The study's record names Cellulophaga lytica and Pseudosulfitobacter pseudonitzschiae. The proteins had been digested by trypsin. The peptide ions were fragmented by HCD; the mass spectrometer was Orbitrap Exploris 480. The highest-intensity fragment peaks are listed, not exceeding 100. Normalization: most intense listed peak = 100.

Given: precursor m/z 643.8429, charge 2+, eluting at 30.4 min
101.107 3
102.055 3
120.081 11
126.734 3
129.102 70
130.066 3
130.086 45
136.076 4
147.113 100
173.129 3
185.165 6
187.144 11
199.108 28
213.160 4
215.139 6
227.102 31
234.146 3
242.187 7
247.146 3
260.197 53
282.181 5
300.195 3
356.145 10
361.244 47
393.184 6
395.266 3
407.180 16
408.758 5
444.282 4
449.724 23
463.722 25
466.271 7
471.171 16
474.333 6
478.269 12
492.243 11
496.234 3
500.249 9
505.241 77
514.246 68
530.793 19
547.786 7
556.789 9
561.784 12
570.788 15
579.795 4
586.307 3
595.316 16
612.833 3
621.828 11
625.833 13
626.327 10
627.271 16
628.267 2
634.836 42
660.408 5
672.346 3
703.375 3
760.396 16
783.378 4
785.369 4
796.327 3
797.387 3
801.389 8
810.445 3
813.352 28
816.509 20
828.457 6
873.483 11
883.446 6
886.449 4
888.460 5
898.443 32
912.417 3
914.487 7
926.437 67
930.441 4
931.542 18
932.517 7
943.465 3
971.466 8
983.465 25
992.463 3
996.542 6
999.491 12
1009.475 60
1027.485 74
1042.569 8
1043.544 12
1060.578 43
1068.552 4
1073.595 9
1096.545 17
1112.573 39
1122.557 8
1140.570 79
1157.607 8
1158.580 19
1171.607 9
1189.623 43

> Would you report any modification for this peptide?
No modifications to list.

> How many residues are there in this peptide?
Peptide length = 10 residues.

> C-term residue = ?
Lysine (K).

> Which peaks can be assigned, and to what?
147.113 [y1+ +K]; 260.197 [y2+ +L]; 361.244 [y3+ +T]; 474.333 [y4+ +I]; 660.408 [y5+ +W]; 816.509 [y6+ +R]; 408.758 [y6++]; 931.542 [y7+ +D]; 466.271 [y7++]; 1060.578 [y8+ +E]; 530.793 [y8++]; 1189.623 [y9+ +E]; 595.316 [y9++]; 227.102 [b2+ +PE]; 356.145 [b3+ +E]; 471.171 [b4+ +D]; 627.271 [b5+ +R]; 813.352 [b6+ +W]; 407.180 [b6++]; 926.437 [b7+ +I]; 463.722 [b7++]; 1027.485 [b8+ +T]; 514.246 [b8++]; 1140.570 [b9+ +L]; 570.788 [b9++]; 129.102 [y1-H2O+]; 130.086 [y1-NH3+]; 242.187 [y2-H2O+]; 1042.569 [y8-H2O+]; 1043.544 [y8-NH3+]; 1171.607 [y9-H2O+]; 586.307 [y9-H2O++]; 796.327 [b6-NH3+]; 1009.475 [b8-H2O+]; 505.241 [b8-H2O++]; 1122.557 [b9-H2O+]; 561.784 [b9-H2O++]; 199.108 [a2+]; 898.443 [a7+]; 999.491 [a8+]; 1112.573 [a9+]; 634.836 [precursor-H2O++]; 187.144 [int(IT-CO)]; 215.139 [int(IT)]; 101.107 [Imm-K]; 102.055 [Imm-E]

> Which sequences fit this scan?
PEEDRWITLK
Est. probability: 0.99